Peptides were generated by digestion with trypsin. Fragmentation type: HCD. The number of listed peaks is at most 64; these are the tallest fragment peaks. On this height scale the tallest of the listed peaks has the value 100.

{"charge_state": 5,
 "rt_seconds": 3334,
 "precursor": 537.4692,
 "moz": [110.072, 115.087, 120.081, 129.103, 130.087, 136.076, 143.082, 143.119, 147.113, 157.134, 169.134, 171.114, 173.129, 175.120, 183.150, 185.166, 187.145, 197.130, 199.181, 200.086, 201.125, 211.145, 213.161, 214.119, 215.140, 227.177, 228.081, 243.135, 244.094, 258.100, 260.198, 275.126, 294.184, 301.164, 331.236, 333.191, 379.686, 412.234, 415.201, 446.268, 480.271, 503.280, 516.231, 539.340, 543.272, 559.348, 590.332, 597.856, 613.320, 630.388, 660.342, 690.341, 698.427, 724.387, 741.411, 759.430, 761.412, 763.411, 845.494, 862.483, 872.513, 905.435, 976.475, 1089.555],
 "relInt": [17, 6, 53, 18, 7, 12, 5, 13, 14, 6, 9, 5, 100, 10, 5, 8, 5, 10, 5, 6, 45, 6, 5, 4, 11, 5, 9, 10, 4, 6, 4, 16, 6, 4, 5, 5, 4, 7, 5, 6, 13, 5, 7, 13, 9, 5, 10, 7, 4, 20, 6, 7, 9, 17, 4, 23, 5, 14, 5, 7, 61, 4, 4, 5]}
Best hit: HHPGSIEAAAIMEHILAGSAFMGHAK
How sure: 0.90
Also possible: n/a
Calculated mass: 2682.3159 Da | Matched intensity: 30% | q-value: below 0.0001 | Measured neutral mass: 2682.310 Da | Residues whose order the peaks leave open: P3-S5, I6-E7, A9-I15, G18-A20, G23-A25
Annotated peaks: 110.072 (H immonium); 120.081 (F immonium); 129.103 (y1-18); 130.087 (y1-17); 147.113 (y1); 201.125 (y2-17); 214.119 (internal-AAA); 275.126 (b2); 379.686 (b7^2); 412.234 (y4); 415.201 (b8^2); 516.231 (b5); 543.272 (y5); 690.341 (y6); 905.435 (y9); 976.475 (y10); 1089.555 (y11)